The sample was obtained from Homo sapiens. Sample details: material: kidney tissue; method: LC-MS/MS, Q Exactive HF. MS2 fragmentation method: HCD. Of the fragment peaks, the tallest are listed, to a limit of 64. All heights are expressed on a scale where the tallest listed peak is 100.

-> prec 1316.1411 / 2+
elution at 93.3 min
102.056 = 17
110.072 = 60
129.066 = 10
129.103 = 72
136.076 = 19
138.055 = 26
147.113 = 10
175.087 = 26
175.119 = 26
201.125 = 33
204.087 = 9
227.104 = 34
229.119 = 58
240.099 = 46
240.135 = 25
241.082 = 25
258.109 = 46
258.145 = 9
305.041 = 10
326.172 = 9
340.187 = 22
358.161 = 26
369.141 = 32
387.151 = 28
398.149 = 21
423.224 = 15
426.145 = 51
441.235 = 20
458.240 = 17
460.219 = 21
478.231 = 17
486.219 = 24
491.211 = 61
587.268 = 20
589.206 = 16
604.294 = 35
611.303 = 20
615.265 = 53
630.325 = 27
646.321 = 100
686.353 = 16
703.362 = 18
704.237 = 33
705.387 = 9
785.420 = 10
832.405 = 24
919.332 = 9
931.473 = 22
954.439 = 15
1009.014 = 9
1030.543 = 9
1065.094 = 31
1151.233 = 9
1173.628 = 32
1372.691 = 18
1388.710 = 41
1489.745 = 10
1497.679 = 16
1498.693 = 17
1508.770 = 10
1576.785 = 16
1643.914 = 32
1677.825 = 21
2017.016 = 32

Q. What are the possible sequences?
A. {"VEEQEPELTSTPNFVVEVIKNDD": "near certain, 99%"}

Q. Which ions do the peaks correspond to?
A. 491.211 -> y4, 604.294 -> y5, 703.362 -> y6, 832.405 -> y7, 931.473 -> y8, 1030.543 -> y9, 1388.710 -> y12, 1489.745 -> y13, 1576.785 -> y14, 1677.825 -> y15, 2017.016 -> y18, 1009.014 -> y18++, 229.119 -> b2, 358.161 -> b3, 486.219 -> b4, 615.265 -> b5, 954.439 -> b8, 587.268 -> y5-NH3, 201.125 -> a2, 340.187 -> PEL internal, 369.141 -> EEQ-H2O internal, 387.151 -> EEQ internal, 441.235 -> PELT internal, 458.240 -> PNFV internal, 460.219 -> TPNF internal, 686.353 -> PNFVVE internal, 102.056 -> imm(E)

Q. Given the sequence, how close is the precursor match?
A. Calc. m/z 1316.1372, error +2.9 ppm.

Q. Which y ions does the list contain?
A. y4, y5, y6, y7, y8, y9, y12, y13, y14, y15 and y18.